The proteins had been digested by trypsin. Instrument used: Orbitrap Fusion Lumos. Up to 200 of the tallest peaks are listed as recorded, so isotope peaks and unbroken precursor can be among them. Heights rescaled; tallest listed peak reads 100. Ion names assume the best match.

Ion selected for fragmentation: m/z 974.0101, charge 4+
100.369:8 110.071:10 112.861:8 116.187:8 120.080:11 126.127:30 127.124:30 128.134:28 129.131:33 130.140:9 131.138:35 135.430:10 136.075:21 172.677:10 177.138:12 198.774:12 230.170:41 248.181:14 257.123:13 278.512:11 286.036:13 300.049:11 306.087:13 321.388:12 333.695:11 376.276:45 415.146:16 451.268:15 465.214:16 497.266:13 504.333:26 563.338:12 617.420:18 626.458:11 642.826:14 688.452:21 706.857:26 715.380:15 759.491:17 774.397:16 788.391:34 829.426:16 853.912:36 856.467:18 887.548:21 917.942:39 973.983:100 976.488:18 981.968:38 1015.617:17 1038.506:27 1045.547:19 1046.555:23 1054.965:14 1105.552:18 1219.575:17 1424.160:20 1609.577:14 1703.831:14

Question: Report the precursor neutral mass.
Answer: Neutral mass: 3892.011 Da; formula: (m/z − 1.00728) × 4.

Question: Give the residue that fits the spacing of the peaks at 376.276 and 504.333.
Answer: The gap comes to 128.057. The residue that fits is glutamine (Q), residue mass 128.059.

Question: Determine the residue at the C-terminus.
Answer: Lysine, written K.

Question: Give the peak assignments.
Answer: 376.276 is y1, 504.333 is y2, 617.420 is y3, 688.452 is y4, 759.491 is y5, 887.548 is y6, 1015.617 is y7, 856.467 is b5, 497.266 is b6^2+, 642.826 is b8^2+, 706.857 is b9^2+, 788.391 is b10^2+, 853.912 is b11^2+, 917.942 is b12^2+, 981.968 is b13^2+, 1038.506 is b14^2+, 1219.575 is b17^2+, 976.488 is b6-17, 257.123 is QQ internal, 110.071 is imm H, 136.075 is imm Y, 230.170 is tag ion, 126.127 is reporter ion, 127.124 is reporter ion, 128.134 is reporter ion, 129.131 is reporter ion, 130.140 is reporter ion, 131.138 is reporter ion

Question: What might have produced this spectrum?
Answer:
1. (tmt)-QLQEQHYQQYMQQLYQAQLAQQQAALQK(tmt), probability 0.99

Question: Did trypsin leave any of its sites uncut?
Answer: Missed sites: 0.